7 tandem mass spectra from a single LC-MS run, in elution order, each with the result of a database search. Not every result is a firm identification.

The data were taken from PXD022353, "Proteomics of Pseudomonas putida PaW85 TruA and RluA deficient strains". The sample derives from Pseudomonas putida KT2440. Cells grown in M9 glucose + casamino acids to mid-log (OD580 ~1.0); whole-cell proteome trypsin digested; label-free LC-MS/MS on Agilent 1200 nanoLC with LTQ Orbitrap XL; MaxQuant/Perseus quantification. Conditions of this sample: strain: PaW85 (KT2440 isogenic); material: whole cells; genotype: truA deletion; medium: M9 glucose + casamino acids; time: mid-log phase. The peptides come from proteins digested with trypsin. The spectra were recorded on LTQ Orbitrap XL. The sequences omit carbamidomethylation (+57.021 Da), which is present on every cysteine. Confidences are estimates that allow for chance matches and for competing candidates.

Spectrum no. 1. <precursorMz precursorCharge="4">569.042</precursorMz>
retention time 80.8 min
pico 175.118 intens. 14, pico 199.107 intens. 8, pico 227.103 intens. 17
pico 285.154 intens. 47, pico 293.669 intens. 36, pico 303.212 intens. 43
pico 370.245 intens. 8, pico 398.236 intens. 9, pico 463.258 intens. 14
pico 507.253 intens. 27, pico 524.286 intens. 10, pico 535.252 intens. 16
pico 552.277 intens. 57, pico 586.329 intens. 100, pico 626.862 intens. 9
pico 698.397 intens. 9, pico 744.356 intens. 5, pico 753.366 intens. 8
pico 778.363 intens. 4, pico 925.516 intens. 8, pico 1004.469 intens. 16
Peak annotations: nothing assigned
Potential peptides: no peptide assigned
Neutral mass: 2272.139 Da

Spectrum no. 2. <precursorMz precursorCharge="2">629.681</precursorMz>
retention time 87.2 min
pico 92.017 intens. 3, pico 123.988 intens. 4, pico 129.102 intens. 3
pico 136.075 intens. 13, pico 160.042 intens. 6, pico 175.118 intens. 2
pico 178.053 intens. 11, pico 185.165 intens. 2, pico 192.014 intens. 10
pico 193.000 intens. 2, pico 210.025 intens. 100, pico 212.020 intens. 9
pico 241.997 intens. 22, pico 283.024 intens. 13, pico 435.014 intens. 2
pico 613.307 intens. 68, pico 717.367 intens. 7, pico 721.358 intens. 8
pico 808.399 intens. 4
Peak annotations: nothing assigned
Potential peptides: not identified
Neutral mass: 1257.347 Da

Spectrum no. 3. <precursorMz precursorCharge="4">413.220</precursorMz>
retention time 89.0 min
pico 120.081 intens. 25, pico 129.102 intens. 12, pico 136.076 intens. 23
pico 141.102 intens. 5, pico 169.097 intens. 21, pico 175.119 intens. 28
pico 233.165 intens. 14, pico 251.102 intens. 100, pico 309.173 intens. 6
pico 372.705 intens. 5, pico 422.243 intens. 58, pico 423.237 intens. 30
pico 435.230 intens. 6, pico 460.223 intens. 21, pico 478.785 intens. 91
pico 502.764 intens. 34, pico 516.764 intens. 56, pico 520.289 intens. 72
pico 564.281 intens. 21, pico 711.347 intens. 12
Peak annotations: nothing assigned
Potential peptides: unassigned
Neutral mass: 1648.851 Da

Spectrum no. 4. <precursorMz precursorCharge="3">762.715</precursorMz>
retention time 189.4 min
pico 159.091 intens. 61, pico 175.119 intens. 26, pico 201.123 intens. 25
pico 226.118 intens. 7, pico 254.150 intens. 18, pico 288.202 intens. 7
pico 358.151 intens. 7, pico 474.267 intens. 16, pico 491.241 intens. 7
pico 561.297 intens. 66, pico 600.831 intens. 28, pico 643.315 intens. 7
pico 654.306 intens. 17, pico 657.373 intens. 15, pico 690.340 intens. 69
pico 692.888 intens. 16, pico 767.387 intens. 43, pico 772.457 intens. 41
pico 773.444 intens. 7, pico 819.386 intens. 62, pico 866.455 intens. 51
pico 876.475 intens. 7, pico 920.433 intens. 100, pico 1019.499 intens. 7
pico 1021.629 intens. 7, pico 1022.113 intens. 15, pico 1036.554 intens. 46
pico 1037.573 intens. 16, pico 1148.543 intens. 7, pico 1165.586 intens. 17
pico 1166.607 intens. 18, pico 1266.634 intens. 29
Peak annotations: nothing assigned
Potential peptides: no peptide assigned
Neutral mass: 2285.123 Da
Some peaks fit a peptide that may have been co-isolated: NGWEGLVIYGCVR, 2+, precursor 761.88. Ions: y1 175.119, b3 358.151, y4 491.241, y5 654.306, y6 767.387, y7 866.455, y9 1036.554

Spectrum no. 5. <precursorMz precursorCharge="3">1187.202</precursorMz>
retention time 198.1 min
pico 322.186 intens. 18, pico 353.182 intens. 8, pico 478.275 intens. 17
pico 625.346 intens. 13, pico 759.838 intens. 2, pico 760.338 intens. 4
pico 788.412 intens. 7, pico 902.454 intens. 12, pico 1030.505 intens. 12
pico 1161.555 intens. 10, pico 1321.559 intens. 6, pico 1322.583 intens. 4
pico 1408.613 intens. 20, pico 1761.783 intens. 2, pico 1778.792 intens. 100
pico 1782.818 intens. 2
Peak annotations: nothing assigned
Potential peptides: unidentified
Neutral mass: 3558.584 Da

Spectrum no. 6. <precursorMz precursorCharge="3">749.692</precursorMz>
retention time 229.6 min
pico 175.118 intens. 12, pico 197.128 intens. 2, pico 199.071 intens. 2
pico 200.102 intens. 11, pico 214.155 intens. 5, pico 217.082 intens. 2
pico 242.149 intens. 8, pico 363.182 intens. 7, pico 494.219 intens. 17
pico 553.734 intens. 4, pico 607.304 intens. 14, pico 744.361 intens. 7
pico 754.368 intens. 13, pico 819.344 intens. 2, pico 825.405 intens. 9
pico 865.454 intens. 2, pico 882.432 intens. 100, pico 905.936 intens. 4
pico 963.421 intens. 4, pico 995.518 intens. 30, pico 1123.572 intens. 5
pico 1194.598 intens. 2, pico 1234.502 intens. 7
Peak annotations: nothing assigned
Potential peptides: no confident match
Neutral mass: 2246.054 Da

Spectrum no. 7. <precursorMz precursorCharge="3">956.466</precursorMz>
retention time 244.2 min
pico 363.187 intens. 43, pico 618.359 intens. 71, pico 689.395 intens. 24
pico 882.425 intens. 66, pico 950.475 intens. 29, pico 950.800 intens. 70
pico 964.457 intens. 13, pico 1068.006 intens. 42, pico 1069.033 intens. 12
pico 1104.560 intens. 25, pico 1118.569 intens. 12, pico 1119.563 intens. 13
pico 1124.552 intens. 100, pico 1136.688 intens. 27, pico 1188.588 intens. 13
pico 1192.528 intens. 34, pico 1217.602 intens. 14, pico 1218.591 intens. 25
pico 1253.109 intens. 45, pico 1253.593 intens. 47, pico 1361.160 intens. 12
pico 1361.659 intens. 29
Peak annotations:
  363.187 y3 +SEK
  1104.560 y9
  882.425 b14^2
  1068.006 b17^2 +LEE
  1124.552 b18^2 +I
  1217.602 b19^2 +W
  1253.109 b20^2 +A
  1361.160 b22^2 +SE
  1253.593 y20-H2O^2
  950.475 p-H2O^3
  950.800 p-NH3^3
  1361.659 b22^2 isotope
Potential peptides:
#1 LTEEIERLEREYSDLEEIWASEK | probable, 90%
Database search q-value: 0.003; Species: Pseudomonas putida; Neutral mass: 2866.376 Da